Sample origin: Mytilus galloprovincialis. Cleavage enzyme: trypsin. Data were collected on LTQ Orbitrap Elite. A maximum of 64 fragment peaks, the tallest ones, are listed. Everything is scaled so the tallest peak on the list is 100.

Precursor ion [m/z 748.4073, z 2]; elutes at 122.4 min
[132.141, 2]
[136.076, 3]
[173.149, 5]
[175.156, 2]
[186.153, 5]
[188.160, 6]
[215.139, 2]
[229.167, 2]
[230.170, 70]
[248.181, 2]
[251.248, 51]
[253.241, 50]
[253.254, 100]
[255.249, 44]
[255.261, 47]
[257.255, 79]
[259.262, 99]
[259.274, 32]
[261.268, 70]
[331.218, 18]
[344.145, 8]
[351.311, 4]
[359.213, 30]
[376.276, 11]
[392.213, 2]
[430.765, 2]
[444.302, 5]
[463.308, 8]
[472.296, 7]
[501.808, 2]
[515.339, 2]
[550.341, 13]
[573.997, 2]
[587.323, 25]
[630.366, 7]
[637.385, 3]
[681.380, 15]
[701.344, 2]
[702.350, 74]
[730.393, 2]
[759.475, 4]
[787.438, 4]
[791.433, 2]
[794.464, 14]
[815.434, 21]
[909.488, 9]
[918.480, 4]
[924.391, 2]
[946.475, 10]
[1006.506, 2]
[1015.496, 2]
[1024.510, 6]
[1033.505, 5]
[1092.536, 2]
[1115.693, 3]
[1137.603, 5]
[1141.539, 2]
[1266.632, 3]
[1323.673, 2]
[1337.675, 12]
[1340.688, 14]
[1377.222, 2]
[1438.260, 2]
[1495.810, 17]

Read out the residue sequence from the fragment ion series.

At charge 2+, a precursor m/z of 748.4073 gives a neutral mass of 1494.800 Da.

From the C-terminus, the y series, with water plus one proton (19.018) as its origin:
y1 376.276: +357.258 = K(+229.16)
y2 463.308: +87.032 = S
y3 550.341: +87.033 = S
y4 681.380: +131.039 = M
y5 794.464: +113.084 = L/I
y6 909.488: +115.024 = D
y7 1024.510: +115.022 = D
y8 1137.603: +113.093 = L/I
Gap from the last y ion to MH+: 358.20 = E with the terminal +229.16

b series read N-terminus first; origin at a proton (1.007):
b1 359.213: +358.206 = E with the terminal +229.16
b2 472.296: +113.083 = L/I
b3 587.323: +115.027 = D
b4 702.350: +115.027 = D
b5 815.434: +113.084 = L/I
b6 946.475: +131.041 = M
b7 1033.505: +87.030 = S
Remaining mass between the last b ion and MH+ - H2O: 444.29 = perhaps K(+229.16) + S (order unknown)

The peptide comes out as [+229.1629]-ELDDLMSSK[+229.1629], calculated mass 1494.801 Da. Telling L from I takes more than these masses.

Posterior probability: 99%
Matched peaks: 230.17 is tag ion, 331.22 is a1, 344.15 is int(LDD), 359.21 is b1, 376.28 is y1, 444.30 is a2, 463.31 is y2, 472.30 is b2, 550.34 is y3, 587.32 is b3, 681.38 is y4, 702.35 is b4, 787.44 is a5, 794.46 is y5, 815.43 is b5, 909.49 is y6, 918.48 is a6, 946.48 is b6, 1006.51 is y7-H2O, 1015.50 is b7-H2O, 1024.51 is y7, 1033.51 is b7, 1137.60 is y8, 1495.81 is parent